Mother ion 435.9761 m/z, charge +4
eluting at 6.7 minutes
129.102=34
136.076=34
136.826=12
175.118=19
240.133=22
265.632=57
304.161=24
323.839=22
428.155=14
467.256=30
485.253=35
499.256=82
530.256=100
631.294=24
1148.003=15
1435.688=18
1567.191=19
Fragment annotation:
175.118,y1
304.161,y2
530.256,y4
265.632,y4++
499.256,b8++
136.076,imm. Y
Proposed sequence: YKRPPM(ox)AHLTPEER
Confidence: high, 90%
Elemental formula: C76H121N23O22S
Calculated monoisotopic mass: 1739.8777 Da
Error: -1.4 ppm
Intensity explained: 56%
Bond coverage: 4 of 13
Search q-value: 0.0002
Source protein: 4Fe-4S dicluster domain-containing protein (CPZ25_006590, A0A4P9C6H4)
Neutral mass: 1739.875 Da
Order not shown by the fragments: Y1-H8, L9-T10, P11-E12

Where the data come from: organism=Eubacterium maltosivorans. Conditions of this sample: material: cells; medium: basal medium with 2.5 g/L peptone and 2.5 g/L yeast extract; time: late exponential phase. Digestion of the proteins employed trypsin. MS2 spectra: HCD, acquired on Orbitrap Exploris 480.